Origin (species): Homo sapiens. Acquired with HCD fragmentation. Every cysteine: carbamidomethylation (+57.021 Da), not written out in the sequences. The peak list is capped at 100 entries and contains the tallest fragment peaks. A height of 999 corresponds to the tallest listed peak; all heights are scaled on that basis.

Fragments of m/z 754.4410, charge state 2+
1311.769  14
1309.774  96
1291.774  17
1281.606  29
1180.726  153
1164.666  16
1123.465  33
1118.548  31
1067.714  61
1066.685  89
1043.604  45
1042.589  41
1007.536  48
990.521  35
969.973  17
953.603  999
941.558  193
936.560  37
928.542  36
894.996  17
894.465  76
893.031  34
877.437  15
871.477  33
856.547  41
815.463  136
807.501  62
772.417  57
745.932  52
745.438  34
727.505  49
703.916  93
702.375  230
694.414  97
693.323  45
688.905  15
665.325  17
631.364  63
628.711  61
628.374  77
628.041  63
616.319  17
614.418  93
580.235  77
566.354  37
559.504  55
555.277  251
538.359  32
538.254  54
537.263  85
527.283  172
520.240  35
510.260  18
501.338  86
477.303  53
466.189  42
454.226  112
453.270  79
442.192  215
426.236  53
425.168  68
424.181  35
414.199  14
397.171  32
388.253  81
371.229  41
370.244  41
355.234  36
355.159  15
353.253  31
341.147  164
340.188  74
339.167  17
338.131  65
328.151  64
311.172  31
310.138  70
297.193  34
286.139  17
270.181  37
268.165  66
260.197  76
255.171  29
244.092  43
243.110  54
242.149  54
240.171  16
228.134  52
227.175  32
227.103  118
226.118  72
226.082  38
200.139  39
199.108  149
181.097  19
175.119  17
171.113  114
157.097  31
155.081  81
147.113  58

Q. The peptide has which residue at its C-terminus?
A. K, that is, lysine.

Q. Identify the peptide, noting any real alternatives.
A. TPENLPQ[Deamidated]ILLQLK
Chance of being right: 99%
Other candidates: none

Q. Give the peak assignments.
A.
y8: 953.603
b5: 555.277
b4: 442.192
a5: 527.283
internal-PEN: 341.147
y10: 1180.726
b2: 199.108
internal-PE: 227.103
a2: 171.113
internal-PENL: 454.226
internal-PQ[Deamidated]ILLQ: 694.414
y11: 1309.774
y12²⁺: 703.916
y5: 614.418
y9: 1066.685
y4: 501.338
b5-H2O: 537.263
y3: 388.253
internal-LPQ[Deamidated]I: 453.270
b8: 894.465
y2: 260.197
internal-LPQ[Deamidated]: 340.188
b3-H2O: 310.138
b4-NH3: 425.168
b3: 328.151
y1: 147.113
b5-NH3: 538.254
internal-LQ: 242.149
y8²⁺: 477.303
internal-NL: 228.134
parent-NH3²⁺: 745.932
y6: 727.505
b9: 1007.536
internal-EN: 244.092
y3-H2O: 370.244
y7: 856.547
y3-NH3: 371.229
internal-NL-CO: 200.139
internal-EN-H2O: 226.082
internal-PQ[Deamidated]ILL: 566.354
internal-LLQ: 355.234
b4-H2O: 424.181
b9-NH3: 990.521
parent-H2O²⁺: 745.438
internal-IL: 227.175
b2-H2O: 181.097
y11-H2O: 1291.774
b8-NH3: 877.437
a4: 414.199